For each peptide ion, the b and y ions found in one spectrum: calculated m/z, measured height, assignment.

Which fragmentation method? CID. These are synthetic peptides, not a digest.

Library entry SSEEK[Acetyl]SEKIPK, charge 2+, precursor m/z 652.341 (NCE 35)
1157.568[1] <b10>
1129.610[2] <y9>
1060.516[100] <b9>
1000.567[5] <y8>
947.432[14] <b8>
871.525[11] <y7>
819.337[8] <b7>
701.419[14] <y6>
690.294[2] <b6>
614.387[5] <y5>
608.825[6] <y10²⁺>
603.262[5] <b5>
579.288[1] <b10²⁺>
565.309[10] <y9²⁺>
500.787[8] <y8²⁺>
485.345[14] <y4>
436.266[1] <y7²⁺>
433.157[2] <b4>
357.250[8] <y3>
345.651[1] <b6²⁺>
244.166[40] <y2>

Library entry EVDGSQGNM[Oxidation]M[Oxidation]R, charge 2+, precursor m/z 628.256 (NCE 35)
1081.392[5] <b10>
1027.393[13] <y9>
934.357[3] <b9>
912.366[16] <y8>
855.345[11] <y7>
768.313[34] <y6>
673.279[3] <b7>
640.254[100] <y5>
616.257[16] <b6>
583.233[26] <y4>
563.734[8] <y10²⁺>
514.200[55] <y9²⁺>
469.190[27] <y3>
456.687[13] <y8²⁺>
428.176[8] <y7²⁺>
384.660[8] <y6²⁺>
344.145[6] <b3>
322.154[16] <y2>
229.118[2] <b2>

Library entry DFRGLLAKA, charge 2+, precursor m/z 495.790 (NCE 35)
901.525[1] <b8>
773.430[92] <b7>
728.478[1] <y7>
702.393[34] <b6>
589.309[9] <b5>
572.377[2] <y6>
476.225[2] <b4>
451.266[6] <b8²⁺>
438.277[100] <y8²⁺>
419.204[3] <b3>
402.271[6] <y4>
387.219[1] <b7²⁺>
364.742[2] <y7²⁺>
351.700[2] <b6²⁺>
289.187[5] <y3>
218.150[8] <y2>

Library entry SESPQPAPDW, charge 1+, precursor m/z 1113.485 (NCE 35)
909.395[18] <b9>
897.410[46] <y8>
810.378[75] <y7>
794.368[1] <b8>
713.325[3] <y6>
697.315[52] <b7>
626.278[1] <b6>
585.267[100] <y5>
529.225[4] <b5>
488.214[2] <y4>
417.177[34] <y3>

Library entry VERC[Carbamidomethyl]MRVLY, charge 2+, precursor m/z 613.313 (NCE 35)
841.406[21] <y6>
681.375[10] <y5>
676.291[4] <b5>
563.778[5] <y8²⁺>
550.335[6] <y4>
545.250[3] <b4>
522.776[40] <b8²⁺>
499.257[100] <y7²⁺>
466.234[17] <b7²⁺>
416.699[45] <b6²⁺>
394.234[2] <y3>
385.219[7] <b3>
295.165[5] <y2>
229.118[3] <b2>
182.081[3] <y1>

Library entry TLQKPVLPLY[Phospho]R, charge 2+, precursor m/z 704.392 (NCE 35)
1233.664[1] <b10>
1065.586[7] <y8>
937.491[100] <y7>
877.551[1] <b8>
840.438[4] <y6>
780.498[8] <b7>
741.370[9] <y5>
667.414[4] <b6>
653.868[2] <y10²⁺>
628.285[18] <y4>
597.326[1] <y9²⁺>
568.345[1] <b5>
533.296[6] <y8²⁺>
471.293[2] <b4>
469.249[1] <y7²⁺>
418.149[1] <y2>
343.198[5] <b3>
215.139[1] <b2>

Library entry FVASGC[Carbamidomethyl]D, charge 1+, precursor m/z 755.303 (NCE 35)
622.265[44] <b6>
608.234[2] <y6>
509.166[100] <y5>
462.235[13] <b5>
438.129[55] <y4>
405.213[14] <b4>
351.097[12] <y3>
318.181[5] <b3>
294.075[26] <y2>
247.144[3] <b2>

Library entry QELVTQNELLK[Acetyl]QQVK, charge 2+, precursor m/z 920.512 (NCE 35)
1693.912[5] <b14>
1594.844[4] <b13>
1582.916[5] <y13>
1469.832[15] <y12>
1466.785[4] <b12>
1370.764[88] <y11>
1338.726[17] <b11>
1269.716[22] <y10>
1168.621[15] <b10>
1141.658[36] <y9>
1055.537[6] <b9>
1027.615[12] <y8>
942.453[6] <b8>
898.572[33] <y7>
856.483[100] <y14²⁺>
847.460[6] <b14²⁺>
813.410[6] <b7>
797.925[6] <b13²⁺>
791.962[18] <y13²⁺>
785.488[37] <y6>
735.420[5] <y12²⁺>
733.896[3] <b12²⁺>
699.367[11] <b6>
685.886[17] <y11²⁺>
672.404[59] <y5>
635.362[3] <y10²⁺>
571.309[3] <b5>
502.298[32] <y4>
470.261[10] <b4>
449.790[1] <y7²⁺>
374.240[7] <y3>
371.193[13] <b3>

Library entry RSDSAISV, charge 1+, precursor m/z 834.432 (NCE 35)
717.353[37] <b7>
630.321[28] <b6>
517.237[14] <b5>
446.199[13] <b4>
359.167[100] <b3>
244.140[5] <b2>

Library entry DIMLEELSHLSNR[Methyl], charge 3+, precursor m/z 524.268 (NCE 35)
931.444[3] <b8>
844.412[1] <b7>
728.385[2] <y12²⁺>
691.835[1] <b12²⁺>
671.843[100] <y11²⁺>
634.813[2] <b11²⁺>
606.323[47] <y10²⁺>
602.285[2] <b5>
591.297[1] <b10²⁺>
549.781[26] <y9²⁺>
503.294[11] <y4>
485.259[7] <y8²⁺>
473.243[6] <b4>
420.738[3] <y7²⁺>
390.210[6] <y3>
364.196[4] <y6²⁺>
360.159[7] <b3>
320.680[6] <y5²⁺>
303.178[1] <y2>
229.118[17] <b2>
189.135[2] <y1>

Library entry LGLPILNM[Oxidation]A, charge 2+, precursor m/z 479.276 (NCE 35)
868.496[5] <b8>
721.461[9] <b7>
674.354[24] <y6>
607.418[100] <b6>
577.301[2] <y5>
494.334[56] <b5>
464.217[66] <y4>
381.250[7] <b4>
351.133[94] <y3>
284.197[14] <b3>
237.090[5] <y2>

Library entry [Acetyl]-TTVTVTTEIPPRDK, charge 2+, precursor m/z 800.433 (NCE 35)
1453.753[11] <b13>
1355.753[1] <y12>
1338.726[1] <b12>
1256.684[7] <y11>
1155.637[11] <y10>
1085.573[1] <b10>
1056.568[32] <y9>
988.520[3] <b9>
955.521[12] <y8>
875.436[3] <b8>
854.473[9] <y7>
746.393[7] <b7>
728.904[14] <y13²⁺>
727.380[5] <b13²⁺>
725.430[19] <y6>
678.380[9] <y12²⁺>
669.867[3] <b12²⁺>
645.345[14] <b6>
628.846[5] <y11²⁺>
612.346[100] <y5>
578.322[6] <y10²⁺>
544.298[9] <b5>
528.788[2] <y9²⁺>
515.294[3] <y4>
478.264[1] <y8²⁺>
445.229[7] <b4>
427.740[21] <y7²⁺>
418.241[1] <y3>
344.182[3] <b3>